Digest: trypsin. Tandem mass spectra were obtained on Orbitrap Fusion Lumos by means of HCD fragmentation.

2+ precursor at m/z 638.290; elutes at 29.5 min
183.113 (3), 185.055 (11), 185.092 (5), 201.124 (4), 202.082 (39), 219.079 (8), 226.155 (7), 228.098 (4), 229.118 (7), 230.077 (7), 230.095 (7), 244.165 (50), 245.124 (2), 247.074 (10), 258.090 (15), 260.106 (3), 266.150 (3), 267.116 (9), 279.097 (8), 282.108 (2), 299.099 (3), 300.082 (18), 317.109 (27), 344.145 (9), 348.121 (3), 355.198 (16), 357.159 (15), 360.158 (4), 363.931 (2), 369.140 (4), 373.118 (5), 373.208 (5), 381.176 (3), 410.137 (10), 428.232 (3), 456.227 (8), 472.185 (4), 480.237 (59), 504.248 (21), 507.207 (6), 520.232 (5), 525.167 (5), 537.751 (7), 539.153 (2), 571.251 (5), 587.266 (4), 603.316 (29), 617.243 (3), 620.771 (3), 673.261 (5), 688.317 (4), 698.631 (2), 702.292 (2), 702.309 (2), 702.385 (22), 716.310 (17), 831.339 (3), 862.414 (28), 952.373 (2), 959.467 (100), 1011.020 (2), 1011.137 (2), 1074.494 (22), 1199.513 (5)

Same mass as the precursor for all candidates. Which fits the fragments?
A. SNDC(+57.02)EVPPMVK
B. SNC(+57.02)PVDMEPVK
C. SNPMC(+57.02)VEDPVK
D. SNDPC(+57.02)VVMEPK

D fits best. Matched ions (b and y): 6 for A, 5 for B, 3 for C and 13 for D.

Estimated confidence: 99%
Peak assignments:
ion	m/z
y2 +PK	244.165
y3 +E	373.208
y4 +M	504.248
y5 +V	603.316
y6 +V	702.385
y7 +C(+57.02)	862.414
y8 +P	959.467
y8^2	480.237
y9 +D	1074.494
y9^2	537.751
b2 +SN	202.082
b3 +D	317.109
b6 +PC(+57.02)V	673.261
y2-18	226.155
y3-18	355.198
b2-17	185.055
b3-18	299.099
b3-17	300.082
int ND	230.077
int PC(+57.02)-28	230.095
int PC(+57.02)	258.090
int C(+57.02)V	260.106
int PC(+57.02)V	357.159
int VME	360.158
int DPC(+57.02)	373.118
int PC(+57.02)VV	456.227
int DPC(+57.02)V	472.185
int PC(+57.02)VVM	587.266
int PC(+57.02)VVME	716.310